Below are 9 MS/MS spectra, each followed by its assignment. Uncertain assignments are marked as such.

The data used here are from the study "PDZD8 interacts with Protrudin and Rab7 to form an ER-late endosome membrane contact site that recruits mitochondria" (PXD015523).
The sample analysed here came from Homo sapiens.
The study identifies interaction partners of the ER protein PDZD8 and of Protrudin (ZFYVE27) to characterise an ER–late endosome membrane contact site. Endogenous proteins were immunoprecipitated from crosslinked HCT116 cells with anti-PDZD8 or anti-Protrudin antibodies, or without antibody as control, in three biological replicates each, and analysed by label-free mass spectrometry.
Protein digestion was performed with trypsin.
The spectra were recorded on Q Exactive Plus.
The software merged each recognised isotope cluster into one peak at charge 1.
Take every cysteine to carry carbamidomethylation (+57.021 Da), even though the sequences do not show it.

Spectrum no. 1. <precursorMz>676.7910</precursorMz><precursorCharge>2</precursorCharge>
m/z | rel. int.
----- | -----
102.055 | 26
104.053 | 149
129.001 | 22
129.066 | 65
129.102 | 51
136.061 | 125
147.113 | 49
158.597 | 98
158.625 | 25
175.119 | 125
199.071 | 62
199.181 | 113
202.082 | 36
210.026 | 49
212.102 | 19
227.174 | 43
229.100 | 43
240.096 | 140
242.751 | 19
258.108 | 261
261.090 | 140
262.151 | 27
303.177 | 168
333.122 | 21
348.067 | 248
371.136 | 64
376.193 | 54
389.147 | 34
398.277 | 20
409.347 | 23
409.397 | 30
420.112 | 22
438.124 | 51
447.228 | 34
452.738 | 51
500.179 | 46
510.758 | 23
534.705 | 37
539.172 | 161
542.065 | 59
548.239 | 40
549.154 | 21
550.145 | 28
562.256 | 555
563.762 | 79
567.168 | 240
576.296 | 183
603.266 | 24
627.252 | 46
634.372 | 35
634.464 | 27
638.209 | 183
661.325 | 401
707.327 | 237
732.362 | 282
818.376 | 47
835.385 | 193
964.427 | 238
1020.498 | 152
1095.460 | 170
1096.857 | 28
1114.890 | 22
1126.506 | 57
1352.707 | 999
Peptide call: MEGATDVNESGSR
Confidence: 0.90
Chemical formula: C51H85N17O24S
Precursor error: +0.0 ppm
Species: Homo sapiens
Ions assigned: y1 +R 175.119, y2 +S 262.151, y9 964.427, b2 +ME 261.090, b4 +GA 389.147, b4-H2O 371.136, imm. E 102.055, imm. M 104.053

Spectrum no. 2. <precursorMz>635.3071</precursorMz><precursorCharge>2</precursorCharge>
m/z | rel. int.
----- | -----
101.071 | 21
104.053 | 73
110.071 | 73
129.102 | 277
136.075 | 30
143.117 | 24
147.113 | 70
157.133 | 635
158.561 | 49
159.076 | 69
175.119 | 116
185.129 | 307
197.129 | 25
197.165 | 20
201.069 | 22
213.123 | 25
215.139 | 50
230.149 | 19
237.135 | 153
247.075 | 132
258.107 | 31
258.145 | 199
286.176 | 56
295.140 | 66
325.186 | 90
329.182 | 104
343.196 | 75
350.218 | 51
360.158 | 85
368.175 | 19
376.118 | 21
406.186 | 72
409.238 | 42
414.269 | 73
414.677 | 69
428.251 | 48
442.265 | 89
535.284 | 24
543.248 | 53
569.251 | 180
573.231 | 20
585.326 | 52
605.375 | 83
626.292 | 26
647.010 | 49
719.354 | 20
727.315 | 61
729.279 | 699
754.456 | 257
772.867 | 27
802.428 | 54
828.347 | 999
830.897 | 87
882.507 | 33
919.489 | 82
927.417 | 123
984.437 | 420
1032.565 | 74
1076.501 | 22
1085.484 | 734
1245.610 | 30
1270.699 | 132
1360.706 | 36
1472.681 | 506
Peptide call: AITGVVCYACR
Confidence: 0.99
Chemical formula: C53H88N16O16S2
Precursor error: -0.7 ppm
Species: Homo sapiens
Ions assigned: y1 +R 175.119, y3 +AC 406.186, y4 +Y 569.251, y5 +C 729.279, y6 +V 828.347, y6 2+ 414.677, y7 +V 927.417, y8 +G 984.437, y9 +T 1085.484, y9 2+ 543.248, b2 +AI 185.129, b3 +T 286.176, b4 +G 343.196, b5 +V 442.265, b4-H2O 325.186, a2 157.133, a5 414.269, internal TG 159.076, internal IT-H2O 197.129, internal IT 215.139, internal TGV 258.145, imm. Y 136.075

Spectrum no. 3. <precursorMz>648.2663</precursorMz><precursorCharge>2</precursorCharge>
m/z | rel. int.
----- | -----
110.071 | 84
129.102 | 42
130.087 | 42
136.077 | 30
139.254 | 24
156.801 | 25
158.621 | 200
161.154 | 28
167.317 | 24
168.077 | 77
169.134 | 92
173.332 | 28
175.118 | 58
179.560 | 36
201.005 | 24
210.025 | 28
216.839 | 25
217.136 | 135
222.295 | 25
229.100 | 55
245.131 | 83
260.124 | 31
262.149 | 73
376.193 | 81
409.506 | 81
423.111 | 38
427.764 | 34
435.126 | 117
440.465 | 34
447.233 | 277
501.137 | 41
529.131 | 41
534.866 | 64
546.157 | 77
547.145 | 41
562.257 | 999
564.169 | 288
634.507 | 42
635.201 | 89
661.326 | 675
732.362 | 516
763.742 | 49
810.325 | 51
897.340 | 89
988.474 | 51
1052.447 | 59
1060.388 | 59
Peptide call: GDEM(+15.99)DAM(+15.99)IPER
Confidence: 0.80
Ions assigned: y1 +R 175.118, y5 661.326, y6 +A 732.362, b5 564.169, b6 +A 635.201, b5-H2O 546.157

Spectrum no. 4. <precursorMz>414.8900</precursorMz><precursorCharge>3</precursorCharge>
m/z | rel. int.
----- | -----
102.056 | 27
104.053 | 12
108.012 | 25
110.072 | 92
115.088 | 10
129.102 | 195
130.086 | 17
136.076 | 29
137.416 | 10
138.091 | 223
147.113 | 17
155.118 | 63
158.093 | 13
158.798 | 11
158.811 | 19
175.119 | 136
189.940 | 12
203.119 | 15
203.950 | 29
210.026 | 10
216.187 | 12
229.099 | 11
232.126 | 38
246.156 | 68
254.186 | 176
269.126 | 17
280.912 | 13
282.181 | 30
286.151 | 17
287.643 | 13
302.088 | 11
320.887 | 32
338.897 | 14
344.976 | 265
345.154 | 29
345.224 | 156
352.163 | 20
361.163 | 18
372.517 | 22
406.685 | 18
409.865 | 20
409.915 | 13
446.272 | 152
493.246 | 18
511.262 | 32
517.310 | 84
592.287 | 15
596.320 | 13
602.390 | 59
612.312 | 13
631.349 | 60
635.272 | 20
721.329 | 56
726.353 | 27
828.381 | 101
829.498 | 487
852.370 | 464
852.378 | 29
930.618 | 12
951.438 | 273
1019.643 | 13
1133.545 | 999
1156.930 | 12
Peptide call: ERPQTNATVAR
Confidence: 0.99
Chemical formula: C50H87N19O18
Precursor error: +0.4 ppm
Species: Homo sapiens
Ions assigned: y1 +R 175.119, y2 +A 246.156, y3 +V 345.224, y4 +T 446.272, y5 +A 517.310, y6 +N 631.349, b2 +ER 286.151, b4 +PQ 511.262, b5 +T 612.312, b6 +N 726.353, y1-NH3 158.093, b2-NH3 269.126, b4-H2O 493.246, a1 102.056

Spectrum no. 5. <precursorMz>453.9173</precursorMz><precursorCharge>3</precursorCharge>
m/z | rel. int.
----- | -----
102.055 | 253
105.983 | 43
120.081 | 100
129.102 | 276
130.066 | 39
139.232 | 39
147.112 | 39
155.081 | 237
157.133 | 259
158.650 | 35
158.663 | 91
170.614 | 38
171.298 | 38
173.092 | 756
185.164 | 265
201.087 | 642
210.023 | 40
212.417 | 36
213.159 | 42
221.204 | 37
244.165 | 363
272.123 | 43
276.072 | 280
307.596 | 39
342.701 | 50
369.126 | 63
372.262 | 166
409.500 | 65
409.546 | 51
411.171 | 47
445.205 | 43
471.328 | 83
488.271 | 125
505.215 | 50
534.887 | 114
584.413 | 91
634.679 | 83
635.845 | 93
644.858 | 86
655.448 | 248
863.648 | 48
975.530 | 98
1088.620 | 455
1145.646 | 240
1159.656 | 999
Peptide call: AEAETLPSLSITK
Confidence: 0.85
Chemical formula: C59H102N14O22
Precursor error: +0.6 ppm
Species: Homo sapiens
Ions assigned: y1 +K 147.112, y10 1088.620, y11 +A 1159.656, y12 2+ +E 644.858, b2 +AE 201.087, b3 +A 272.123, y1-H2O 129.102, y12-H2O 2+ 635.845, a2 173.092, imm. E 102.055

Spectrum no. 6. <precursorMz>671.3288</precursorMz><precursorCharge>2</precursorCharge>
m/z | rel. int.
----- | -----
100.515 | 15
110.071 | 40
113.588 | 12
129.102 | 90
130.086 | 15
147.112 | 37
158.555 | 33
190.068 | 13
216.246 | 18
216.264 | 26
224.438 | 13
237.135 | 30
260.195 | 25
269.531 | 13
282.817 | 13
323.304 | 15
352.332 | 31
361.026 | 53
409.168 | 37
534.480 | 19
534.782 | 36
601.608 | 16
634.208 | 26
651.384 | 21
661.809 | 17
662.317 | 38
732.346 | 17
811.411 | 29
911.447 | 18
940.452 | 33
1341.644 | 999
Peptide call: TGDKECPFFIK
Confidence: 0.90
Chemical formula: C61H92N14O18S
Precursor error: -0.3 ppm
Species: Homo sapiens
Ions assigned: y1 +K 147.112, y2 +I 260.195, y5 +PFF 651.384, y6 +C 811.411, y7 +E 940.452, y8 2+ +K 534.782, y1-H2O 129.102, y1-NH3 130.086, p-H2O 2+ 662.317, p 1341.644

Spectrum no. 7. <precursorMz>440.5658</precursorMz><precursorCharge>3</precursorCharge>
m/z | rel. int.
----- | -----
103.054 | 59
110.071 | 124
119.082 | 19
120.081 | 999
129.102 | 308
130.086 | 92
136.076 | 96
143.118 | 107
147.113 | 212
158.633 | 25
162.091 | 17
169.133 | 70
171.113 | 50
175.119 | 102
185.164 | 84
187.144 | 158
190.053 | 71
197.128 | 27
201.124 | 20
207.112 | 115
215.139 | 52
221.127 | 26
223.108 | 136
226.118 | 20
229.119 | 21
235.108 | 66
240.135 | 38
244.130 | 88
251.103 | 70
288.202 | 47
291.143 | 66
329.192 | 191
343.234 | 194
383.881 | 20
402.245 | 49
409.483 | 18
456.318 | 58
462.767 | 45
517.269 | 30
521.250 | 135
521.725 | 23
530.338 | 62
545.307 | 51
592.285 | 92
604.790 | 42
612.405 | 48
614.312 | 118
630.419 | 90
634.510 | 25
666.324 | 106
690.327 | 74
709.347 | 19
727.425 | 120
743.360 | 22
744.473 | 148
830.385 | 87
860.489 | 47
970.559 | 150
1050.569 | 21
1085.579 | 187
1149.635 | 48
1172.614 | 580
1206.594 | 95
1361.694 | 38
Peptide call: FSDDKDGVLPVK
Confidence: 0.99
Chemical formula: C59H94N14O20
Precursor error: -1.0 ppm
Species: Homo sapiens
Ions assigned: y1 +K 147.113, y3 +PV 343.234, y4 +L 456.318, y6 +GV 612.405, y9 +DKD 970.559, y10 +D 1085.579, y11 +S 1172.614, b2 +FS 235.108, y1-H2O 129.102, y1-NH3 130.086, a2 207.112, internal PV-CO 169.133, internal PV 197.128, internal DK 244.130, imm. F 120.081

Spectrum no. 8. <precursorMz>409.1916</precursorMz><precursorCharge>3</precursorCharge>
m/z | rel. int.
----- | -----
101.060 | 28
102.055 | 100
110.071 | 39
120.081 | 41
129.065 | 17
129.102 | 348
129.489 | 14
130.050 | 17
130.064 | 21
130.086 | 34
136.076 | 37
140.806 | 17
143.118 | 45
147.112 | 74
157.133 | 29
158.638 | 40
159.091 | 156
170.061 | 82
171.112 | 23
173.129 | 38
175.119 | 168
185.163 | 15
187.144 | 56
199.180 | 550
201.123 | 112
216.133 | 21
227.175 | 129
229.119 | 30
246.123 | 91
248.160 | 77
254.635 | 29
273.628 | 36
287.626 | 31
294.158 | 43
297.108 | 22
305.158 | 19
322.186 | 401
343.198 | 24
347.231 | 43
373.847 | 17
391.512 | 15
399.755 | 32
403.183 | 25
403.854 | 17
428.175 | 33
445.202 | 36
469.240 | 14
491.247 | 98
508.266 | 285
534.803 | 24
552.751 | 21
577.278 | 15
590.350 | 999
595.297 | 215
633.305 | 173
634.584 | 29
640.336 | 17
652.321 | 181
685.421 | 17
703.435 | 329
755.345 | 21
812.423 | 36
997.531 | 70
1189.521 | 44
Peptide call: VGALCGCWFR
Confidence: 0.85
Chemical formula: C54H80N16O13S2
Precursor error: -0.2 ppm
Species: Homo sapiens
Ions assigned: y1 +R 175.119, y2 +F 322.186, y3 +W 508.266, y3 2+ 254.635, y2-NH3 305.158, y3-NH3 491.247, y3-NH3 2+ 246.123, a2 129.102, p-H2O 3+ 403.183, imm. F 120.081, imm. W 159.091

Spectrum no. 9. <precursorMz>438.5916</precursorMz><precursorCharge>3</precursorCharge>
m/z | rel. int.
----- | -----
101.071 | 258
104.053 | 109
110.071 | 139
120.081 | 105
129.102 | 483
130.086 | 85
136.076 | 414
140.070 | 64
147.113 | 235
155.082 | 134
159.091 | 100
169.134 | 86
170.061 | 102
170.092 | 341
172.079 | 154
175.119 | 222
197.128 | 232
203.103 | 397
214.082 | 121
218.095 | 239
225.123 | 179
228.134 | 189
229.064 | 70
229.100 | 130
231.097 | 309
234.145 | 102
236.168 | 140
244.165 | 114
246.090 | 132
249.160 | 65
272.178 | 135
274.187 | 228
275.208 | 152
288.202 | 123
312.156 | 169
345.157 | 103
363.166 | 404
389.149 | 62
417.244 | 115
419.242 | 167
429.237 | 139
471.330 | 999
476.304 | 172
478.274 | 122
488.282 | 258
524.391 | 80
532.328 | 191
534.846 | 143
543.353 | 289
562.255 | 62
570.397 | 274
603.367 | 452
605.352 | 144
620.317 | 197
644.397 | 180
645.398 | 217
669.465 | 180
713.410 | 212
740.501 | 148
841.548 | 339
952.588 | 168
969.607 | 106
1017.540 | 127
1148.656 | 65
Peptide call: NMVQTAVVPVKK
Confidence: 0.99
Chemical formula: C58H104N16O16S
Precursor error: -0.5 ppm
Species: Homo sapiens
Ions assigned: y1 +K 147.113, y2 +K 275.208, y4 +PV 471.330, y4 2+ 236.168, y5 +V 570.397, y6 +V 669.465, y7 +A 740.501, y8 +T 841.548, y9 +Q 969.607, y10 2+ +V 534.846, b2 +NM 246.090, b3 +V 345.157, y1-H2O 129.102, y1-NH3 130.086, y9-NH3 952.588, y9-H2O 2+ 476.304, b2-NH3 229.064, a2 218.095, imm. Q 101.071, imm. M 104.053